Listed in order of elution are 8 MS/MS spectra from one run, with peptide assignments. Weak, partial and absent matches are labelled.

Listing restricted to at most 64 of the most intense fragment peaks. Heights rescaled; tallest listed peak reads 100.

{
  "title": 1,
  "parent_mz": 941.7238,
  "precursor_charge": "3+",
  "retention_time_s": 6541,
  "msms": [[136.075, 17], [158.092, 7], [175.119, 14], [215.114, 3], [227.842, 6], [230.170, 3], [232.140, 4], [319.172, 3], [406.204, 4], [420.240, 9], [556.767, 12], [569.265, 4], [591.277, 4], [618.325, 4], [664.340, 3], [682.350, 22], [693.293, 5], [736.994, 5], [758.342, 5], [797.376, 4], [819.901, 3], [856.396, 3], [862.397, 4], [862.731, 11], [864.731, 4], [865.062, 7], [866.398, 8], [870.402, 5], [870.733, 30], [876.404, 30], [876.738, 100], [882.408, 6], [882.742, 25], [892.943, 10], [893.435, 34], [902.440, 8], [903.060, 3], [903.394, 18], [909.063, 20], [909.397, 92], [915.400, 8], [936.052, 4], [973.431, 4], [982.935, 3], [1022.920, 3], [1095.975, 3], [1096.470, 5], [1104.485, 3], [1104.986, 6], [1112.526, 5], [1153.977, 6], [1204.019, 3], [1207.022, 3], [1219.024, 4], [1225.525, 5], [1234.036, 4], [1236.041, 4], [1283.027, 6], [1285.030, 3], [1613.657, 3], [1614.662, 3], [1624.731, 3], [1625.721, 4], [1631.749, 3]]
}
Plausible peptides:
* (+304.21)-DGYGGSRDS(+79.97)YSSSRS(+79.97)DLYSSGR: 55%
* (+304.21)-DGYGGSRDS(+79.97)YSSS(+79.97)RSDLYSSGR: 10%
* (+304.21)-DGYGGSRDS(+79.97)YSS(+79.97)SRSDLYSSGR: 10%
* (+304.21)-DGYGGSRDS(+79.97)YS(+79.97)SSRSDLYSSGR: 5%
* other: 20%
Peak identities for the leading candidate: {"imm(Y)": 136.075, "y1-NH3": 158.092, "y1": 175.119, "y2-NH3": 215.114, "y2": 232.140, "y3": 319.172, "y4": 406.204, "b1": 420.240, "b8²⁺": 556.767, "y5": 569.265, "b9-H3PO4²⁺": 591.277, "y6-H2O": 664.340, "y6": 682.350, "y7": 797.376, "y8-H3PO4": 866.398, "parent-H3PO4³⁺": 909.063, "parent-NH3³⁺": 936.052, "b8": 1112.526, "b19-H3PO4²⁺": 1204.019, "y14-H3PO4": 1613.657, "y14-H3PO4 13C": 1614.662}

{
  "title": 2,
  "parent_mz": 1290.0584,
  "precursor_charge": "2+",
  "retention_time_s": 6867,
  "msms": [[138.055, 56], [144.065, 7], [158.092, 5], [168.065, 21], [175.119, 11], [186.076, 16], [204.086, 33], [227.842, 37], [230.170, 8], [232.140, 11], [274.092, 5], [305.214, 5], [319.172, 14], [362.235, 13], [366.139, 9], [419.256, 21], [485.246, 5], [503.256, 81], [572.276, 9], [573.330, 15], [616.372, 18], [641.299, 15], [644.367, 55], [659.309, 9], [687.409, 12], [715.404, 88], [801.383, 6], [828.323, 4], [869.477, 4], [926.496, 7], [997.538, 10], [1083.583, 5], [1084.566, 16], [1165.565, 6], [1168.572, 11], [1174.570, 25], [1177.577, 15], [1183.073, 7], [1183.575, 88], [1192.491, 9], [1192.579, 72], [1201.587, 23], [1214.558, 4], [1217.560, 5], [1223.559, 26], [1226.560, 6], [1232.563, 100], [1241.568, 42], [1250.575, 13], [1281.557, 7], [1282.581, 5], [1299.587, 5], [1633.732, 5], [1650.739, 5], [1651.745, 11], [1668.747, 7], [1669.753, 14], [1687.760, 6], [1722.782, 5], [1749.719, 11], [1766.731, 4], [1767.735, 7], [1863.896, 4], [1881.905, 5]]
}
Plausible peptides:
* (+304.21)-GGPGAAPGGASPAS(+79.97)SSSAASS(+79.97)PSSGR: 30%
* (+304.21)-GGPGAAPGGASPASS(+79.97)SSAASS(+79.97)PSSGR: 30%
* (+304.21)-GGPGAAPGGASPASSSS(+79.97)AASS(+79.97)PSSGR: 20%
* (+304.21)-GGPGAAPGGASPASSS(+79.97)SAASS(+79.97)PSSGR: 15%
Peak identities for the leading candidate: {"y1-NH3": 158.092, "y1": 175.119, "y2": 232.140, "whole tag": 305.214, "y3": 319.172, "b1": 362.235, "b2": 419.256, "y5-H2O": 485.246, "y5": 503.256, "y6-H3PO4": 572.276, "b4": 573.330, "a5": 616.372, "b5": 644.367, "y7-H3PO4": 659.309, "a6": 687.409, "b6": 715.404, "y9-H3PO4": 801.383, "y8": 828.323, "b8": 869.477, "b9": 926.496, "b10": 997.538, "b11": 1084.566, "y20-H3PO4": 1766.731, "y20-H3PO4 13C": 1767.735}

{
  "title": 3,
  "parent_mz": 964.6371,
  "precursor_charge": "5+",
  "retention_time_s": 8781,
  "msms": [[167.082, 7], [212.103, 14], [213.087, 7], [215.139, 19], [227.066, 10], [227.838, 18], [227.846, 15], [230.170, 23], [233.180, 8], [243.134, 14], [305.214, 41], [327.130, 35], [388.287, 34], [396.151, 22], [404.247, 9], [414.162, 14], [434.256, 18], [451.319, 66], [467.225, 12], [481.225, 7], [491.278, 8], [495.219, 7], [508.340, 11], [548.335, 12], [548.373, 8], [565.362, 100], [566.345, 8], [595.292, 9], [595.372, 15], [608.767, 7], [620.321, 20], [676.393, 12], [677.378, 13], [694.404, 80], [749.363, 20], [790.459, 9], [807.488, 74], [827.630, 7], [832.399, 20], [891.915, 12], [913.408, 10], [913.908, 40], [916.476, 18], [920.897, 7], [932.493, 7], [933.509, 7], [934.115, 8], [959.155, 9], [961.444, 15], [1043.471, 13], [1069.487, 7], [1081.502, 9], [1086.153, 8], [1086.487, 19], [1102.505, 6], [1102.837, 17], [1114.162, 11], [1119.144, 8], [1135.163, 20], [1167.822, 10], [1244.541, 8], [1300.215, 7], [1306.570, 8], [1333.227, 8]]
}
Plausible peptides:
* (+304.21)-EGEET(+79.97)EGS(+79.97)EEDDK(+304.21)ENDK(+304.21)TEEM(+15.99)PNDSVLENK(+304.21): 40%
* (+304.21)-EGEET(+79.97)EGSEEDDK(+304.21)ENDK(+304.21)TEEM(+15.99)PNDS(+79.97)VLENK(+304.21): 30%
* (+304.21)-EGEET(+79.97)EGSEEDDK(+304.21)ENDK(+304.21)T(+79.97)EEM(+15.99)PNDSVLENK(+304.21): 15%
* other: 15%
Peak identities for the leading candidate: {"int PN": 212.103, "int LE-CO": 215.139, "int LE": 243.134, "whole tag": 305.214, "int PND": 327.130, "y4²⁺": 404.247, "int PNDS": 414.162, "b1": 434.256, "y1": 451.319, "b2": 491.278, "y2-NH3": 548.335, "y2": 565.362, "b3": 620.321, "y3-H2O": 676.393, "y3-NH3": 677.378, "y3": 694.404, "b4": 749.363, "y4-NH3": 790.459, "y4": 807.488, "b5-H3PO4": 832.399, "b6-H3PO4": 961.444}

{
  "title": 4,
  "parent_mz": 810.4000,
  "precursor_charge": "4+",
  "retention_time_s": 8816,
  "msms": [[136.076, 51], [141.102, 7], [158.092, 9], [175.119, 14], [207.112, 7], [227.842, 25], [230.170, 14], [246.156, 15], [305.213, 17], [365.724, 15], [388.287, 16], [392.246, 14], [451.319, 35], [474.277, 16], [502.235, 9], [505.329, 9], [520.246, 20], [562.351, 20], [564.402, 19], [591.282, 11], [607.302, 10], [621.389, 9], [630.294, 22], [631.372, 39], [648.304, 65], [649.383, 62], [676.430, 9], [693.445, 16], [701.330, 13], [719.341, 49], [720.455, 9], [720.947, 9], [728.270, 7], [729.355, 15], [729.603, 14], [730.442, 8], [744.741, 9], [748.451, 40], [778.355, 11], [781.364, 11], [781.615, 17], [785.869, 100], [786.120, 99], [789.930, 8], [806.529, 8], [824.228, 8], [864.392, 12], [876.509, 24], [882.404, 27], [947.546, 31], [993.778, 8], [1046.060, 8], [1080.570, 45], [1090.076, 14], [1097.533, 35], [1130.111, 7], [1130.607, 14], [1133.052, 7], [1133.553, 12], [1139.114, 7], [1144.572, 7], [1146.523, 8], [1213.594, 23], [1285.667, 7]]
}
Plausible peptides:
* (+304.21)-SLGSVQAPSYGARPVSSAAS(+79.97)VYAGAGGSGSR: 75%
* (+304.21)-SLGSVQAPSYGARPVSS(+79.97)AASVYAGAGGSGSR: 10%
* (+304.21)-SLGSVQAPSYGARPVS(+79.97)SAASVYAGAGGSGSR: 10%
Peak identities for the leading candidate: {"imm(Y)": 136.076, "y1-NH3": 158.092, "y1": 175.119, "whole tag": 305.213, "b1": 392.246, "y6-H2O": 502.235, "b2": 505.329, "y6": 520.246, "b3": 562.351, "y7": 591.282, "a4": 621.389, "y8-H2O": 630.294, "b4-H2O": 631.372, "y8": 648.304, "b4": 649.383, "y9-H2O": 701.330, "y9": 719.341, "a5": 720.455, "b5-H2O": 730.442, "b5": 748.451, "b13²⁺": 789.930, "y10-H2O": 864.392, "b6": 876.509, "y10": 882.404, "b7": 947.546, "b19²⁺": 1046.060, "b20-H3PO4²⁺": 1080.570, "y24-H3PO4²⁺": 1097.533, "b21-H3PO4²⁺": 1130.111, "b21-H3PO4²⁺ 13C": 1130.607, "y25-H3PO4²⁺": 1133.052, "y25-H3PO4²⁺ 13C": 1133.553, "y24²⁺": 1146.523}

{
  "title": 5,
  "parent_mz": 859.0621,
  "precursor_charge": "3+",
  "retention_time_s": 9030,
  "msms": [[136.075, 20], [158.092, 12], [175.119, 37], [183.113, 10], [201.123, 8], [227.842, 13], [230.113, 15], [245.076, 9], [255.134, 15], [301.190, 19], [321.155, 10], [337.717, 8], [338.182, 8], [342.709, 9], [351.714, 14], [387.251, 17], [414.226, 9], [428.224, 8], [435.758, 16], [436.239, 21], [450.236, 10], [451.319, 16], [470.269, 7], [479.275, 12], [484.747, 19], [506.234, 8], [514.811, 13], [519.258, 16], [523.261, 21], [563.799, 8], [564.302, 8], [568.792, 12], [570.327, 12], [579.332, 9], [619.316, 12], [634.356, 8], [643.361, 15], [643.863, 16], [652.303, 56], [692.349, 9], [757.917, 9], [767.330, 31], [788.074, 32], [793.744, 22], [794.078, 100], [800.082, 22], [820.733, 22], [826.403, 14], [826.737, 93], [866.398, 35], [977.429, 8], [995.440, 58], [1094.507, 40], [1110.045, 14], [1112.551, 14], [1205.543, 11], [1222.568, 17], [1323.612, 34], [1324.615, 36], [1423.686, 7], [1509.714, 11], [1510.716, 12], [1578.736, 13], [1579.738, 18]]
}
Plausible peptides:
* (+304.21)-RAS(+79.97)TVS(+79.97)SVTQVEVDENAYR: 95%
Peak identities: {"imm(Y)": 136.075, "y1-NH3": 158.092, "y1": 175.119, "int TV-H2O": 183.113, "int TV": 201.123, "int TQ": 230.113, "int DE": 245.076, "b3-H3PO4²⁺": 301.190, "y2-NH3": 321.155, "y2": 338.182, "b4-H3PO4²⁺": 351.714, "b5²⁺": 450.236, "b6-H3PO4²⁺": 484.747, "y4-NH3": 506.234, "y4": 523.261, "y5": 652.303, "b10-H3PO4²⁺": 692.349, "y6": 767.330, "parent-H3PO4³⁺": 826.403, "y7": 866.398, "y8-H2O": 977.429, "y8": 995.440, "y9": 1094.507, "y10-NH3": 1205.543, "y10": 1222.568, "y11": 1323.612, "y11 13C": 1324.615, "y13": 1509.714, "y13 13C": 1510.716, "y14-H3PO4": 1578.736, "y14-H3PO4 13C": 1579.738}

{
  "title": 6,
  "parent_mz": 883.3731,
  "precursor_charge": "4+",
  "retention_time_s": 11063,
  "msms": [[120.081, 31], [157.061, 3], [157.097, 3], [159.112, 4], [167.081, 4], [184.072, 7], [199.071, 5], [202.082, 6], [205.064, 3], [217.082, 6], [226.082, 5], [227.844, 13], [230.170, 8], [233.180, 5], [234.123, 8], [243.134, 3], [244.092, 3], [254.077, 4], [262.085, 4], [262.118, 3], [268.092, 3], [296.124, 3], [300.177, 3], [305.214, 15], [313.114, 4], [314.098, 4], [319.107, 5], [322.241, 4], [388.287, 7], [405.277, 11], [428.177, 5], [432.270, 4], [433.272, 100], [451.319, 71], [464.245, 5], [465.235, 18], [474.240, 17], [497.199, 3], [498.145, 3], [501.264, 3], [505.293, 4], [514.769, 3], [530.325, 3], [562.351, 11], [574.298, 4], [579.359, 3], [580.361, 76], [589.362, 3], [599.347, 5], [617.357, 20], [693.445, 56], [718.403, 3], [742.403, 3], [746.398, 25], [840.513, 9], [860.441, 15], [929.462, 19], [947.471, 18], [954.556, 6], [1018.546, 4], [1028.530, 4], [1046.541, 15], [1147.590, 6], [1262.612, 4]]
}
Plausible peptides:
* (+304.21)-QPSENSVTDS(+79.97)NS(+79.97)DSEDESGM(+15.99)NFLEK(+304.21): 20%
* (+304.21)-QPSENSVTDS(+79.97)NSDS(+79.97)EDESGM(+15.99)NFLEK(+304.21): 20%
* (+304.21)-QPSENSVTDS(+79.97)NSDSEDES(+79.97)GM(+15.99)NFLEK(+304.21): 15%
* (+304.21)-QPSENSVTDSNS(+79.97)DS(+79.97)EDESGM(+15.99)NFLEK(+304.21): 15%
* other: 30%
Peak identities for the leading candidate: {"imm(F)": 120.081, "int NS-H2O": 184.072, "int SE-H2O": 199.071, "int NS": 202.082, "int GM(+15.99)": 205.064, "int SE": 217.082, "int EN-H2O": 226.082, "int NF-CO": 234.123, "int LE": 243.134, "int EN": 244.092, "int M(+15.99)N": 262.085, "int NF": 262.118, "whole tag": 305.214, "int GM(+15.99)N": 319.107, "a1": 405.277, "int PSEN": 428.177, "b1": 433.272, "y1": 451.319, "b2": 530.325, "y2-H2O": 562.351, "y2": 580.361, "a3": 589.362, "b3-H2O": 599.347, "b3": 617.357, "y3": 693.445, "a4": 718.403, "b4": 746.398, "y4": 840.513, "b5": 860.441, "b6-H2O": 929.462, "b6": 947.471, "y5": 954.556, "a7": 1018.546, "b7-H2O": 1028.530, "b7": 1046.541, "b8": 1147.590, "b9": 1262.612}

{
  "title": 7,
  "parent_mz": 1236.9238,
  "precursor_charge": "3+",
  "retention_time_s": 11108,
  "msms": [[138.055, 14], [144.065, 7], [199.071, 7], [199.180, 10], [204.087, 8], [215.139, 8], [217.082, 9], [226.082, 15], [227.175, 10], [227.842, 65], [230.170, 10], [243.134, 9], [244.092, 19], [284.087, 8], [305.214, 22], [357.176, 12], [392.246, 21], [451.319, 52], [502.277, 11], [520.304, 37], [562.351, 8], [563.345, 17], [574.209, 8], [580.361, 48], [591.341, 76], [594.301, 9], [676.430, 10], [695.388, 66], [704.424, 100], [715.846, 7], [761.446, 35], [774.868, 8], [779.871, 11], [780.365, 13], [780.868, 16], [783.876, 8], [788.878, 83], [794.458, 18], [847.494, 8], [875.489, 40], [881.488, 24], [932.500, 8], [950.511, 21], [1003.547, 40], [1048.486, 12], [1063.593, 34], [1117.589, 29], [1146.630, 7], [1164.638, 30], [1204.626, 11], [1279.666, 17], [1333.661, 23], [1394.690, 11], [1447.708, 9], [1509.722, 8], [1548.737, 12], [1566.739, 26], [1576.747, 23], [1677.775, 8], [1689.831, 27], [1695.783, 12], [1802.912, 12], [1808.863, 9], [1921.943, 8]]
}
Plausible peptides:
* (+304.21)-SQALGNQNSENEILLEGDDDTLS(+79.97)SVDEK(+304.21): 98%
Peak identities: {"int SE-H2O": 199.071, "int IL-CO": 199.180, "int TL": 215.139, "int SE": 217.082, "int EN-H2O": 226.082, "int IL": 227.175, "int EI": 243.134, "int EN": 244.092, "whole tag": 305.214, "int NEI": 357.176, "b1": 392.246, "y1": 451.319, "b2": 520.304, "y2-H2O": 562.351, "a3": 563.345, "y2": 580.361, "b3": 591.341, "a4": 676.430, "y3": 695.388, "b4": 704.424, "b5": 761.446, "y12-H3PO4²⁺": 783.876, "y4": 794.458, "a6": 847.494, "b6": 875.489, "y5": 881.488, "y6-H3PO4": 950.511, "b7": 1003.547, "y6": 1048.486, "y7-H3PO4": 1063.593, "b8": 1117.589, "y8-H3PO4": 1164.638, "b9": 1204.626, "y9-H3PO4": 1279.666, "b10": 1333.661, "y10-H3PO4": 1394.690, "b11": 1447.708, "y11-H3PO4": 1509.722, "y12-H3PO4": 1566.739, "b12": 1576.747, "b13": 1689.831, "y13-H3PO4": 1695.783, "b14": 1802.912, "y14-H3PO4": 1808.863, "y15-H3PO4": 1921.943}

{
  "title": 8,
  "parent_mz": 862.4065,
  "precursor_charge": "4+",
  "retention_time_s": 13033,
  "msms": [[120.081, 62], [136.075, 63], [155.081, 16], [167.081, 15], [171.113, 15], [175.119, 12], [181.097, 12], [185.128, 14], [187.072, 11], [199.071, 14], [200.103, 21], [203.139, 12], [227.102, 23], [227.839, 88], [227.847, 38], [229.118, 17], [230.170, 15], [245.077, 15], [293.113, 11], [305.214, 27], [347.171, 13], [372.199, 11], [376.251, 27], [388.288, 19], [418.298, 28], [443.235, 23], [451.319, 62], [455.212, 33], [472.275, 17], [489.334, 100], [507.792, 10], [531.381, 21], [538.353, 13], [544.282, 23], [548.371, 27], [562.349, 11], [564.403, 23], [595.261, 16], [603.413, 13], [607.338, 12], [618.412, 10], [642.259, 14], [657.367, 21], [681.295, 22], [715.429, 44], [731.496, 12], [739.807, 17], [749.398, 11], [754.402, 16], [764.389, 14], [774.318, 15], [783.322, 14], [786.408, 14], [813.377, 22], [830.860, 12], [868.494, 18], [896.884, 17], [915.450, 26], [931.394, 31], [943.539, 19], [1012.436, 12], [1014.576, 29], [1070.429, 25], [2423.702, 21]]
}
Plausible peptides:
* (+304.21)-AIPELDAYEAEGLALDDEDVEELTAS(+79.97)QR: 90%
Peak identities: {"imm(Y)": 136.075, "y1": 175.119, "whole tag": 305.214, "y3-H3PO4": 372.199, "b1": 376.251, "y4-H3PO4": 443.235, "int PELD": 455.212, "b2": 489.334, "y5-H3PO4": 544.282, "y5": 642.259, "y6-H3PO4": 657.367, "b4": 715.429, "y7-H3PO4": 786.408, "y8-H3PO4": 915.450, "b6": 943.539, "b7": 1014.576}

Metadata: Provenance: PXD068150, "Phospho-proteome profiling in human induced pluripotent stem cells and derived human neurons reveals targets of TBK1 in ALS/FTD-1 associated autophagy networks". Organism(s): Homo sapiens. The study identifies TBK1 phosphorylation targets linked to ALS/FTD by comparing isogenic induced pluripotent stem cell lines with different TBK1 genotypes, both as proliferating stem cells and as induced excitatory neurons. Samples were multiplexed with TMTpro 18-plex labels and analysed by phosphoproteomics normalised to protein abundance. The sample: method: TMTpro 18-plex, Orbitrap HCD MS2. Digestion of the proteins employed trypsin. The fragments were produced by HCD.